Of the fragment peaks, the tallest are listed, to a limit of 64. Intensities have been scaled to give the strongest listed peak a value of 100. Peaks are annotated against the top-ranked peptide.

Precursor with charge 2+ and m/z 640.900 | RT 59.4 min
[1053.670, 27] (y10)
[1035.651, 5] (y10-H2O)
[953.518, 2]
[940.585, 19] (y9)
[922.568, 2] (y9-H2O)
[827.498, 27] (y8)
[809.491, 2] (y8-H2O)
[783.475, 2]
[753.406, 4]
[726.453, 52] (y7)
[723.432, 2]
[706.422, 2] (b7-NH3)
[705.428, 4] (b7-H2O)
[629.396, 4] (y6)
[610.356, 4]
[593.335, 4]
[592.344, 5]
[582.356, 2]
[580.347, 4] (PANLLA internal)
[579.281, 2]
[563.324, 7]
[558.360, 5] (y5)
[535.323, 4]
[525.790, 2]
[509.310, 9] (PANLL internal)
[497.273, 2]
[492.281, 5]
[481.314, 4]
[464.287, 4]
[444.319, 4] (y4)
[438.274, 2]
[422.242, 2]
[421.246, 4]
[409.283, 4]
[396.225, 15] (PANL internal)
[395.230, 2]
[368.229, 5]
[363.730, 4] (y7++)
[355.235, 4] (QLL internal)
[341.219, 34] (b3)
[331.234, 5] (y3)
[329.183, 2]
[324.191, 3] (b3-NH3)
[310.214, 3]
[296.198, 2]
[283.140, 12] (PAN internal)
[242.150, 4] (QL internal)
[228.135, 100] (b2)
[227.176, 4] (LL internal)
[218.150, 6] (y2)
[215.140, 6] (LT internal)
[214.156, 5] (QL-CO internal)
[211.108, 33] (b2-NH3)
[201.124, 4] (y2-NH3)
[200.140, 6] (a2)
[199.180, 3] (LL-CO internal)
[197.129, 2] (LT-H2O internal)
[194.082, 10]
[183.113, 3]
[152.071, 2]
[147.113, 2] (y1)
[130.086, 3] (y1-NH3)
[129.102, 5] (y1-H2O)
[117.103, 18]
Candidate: VQLLTPANLLAK, 0.99
Explained intensity: 79%
Backbone bonds with an ion: 10 of 11
Protein: RuvB-like 1 (RUVBL1, Q9Y265)

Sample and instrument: Sample from Homo sapiens. Ion dissociation was performed by HCD.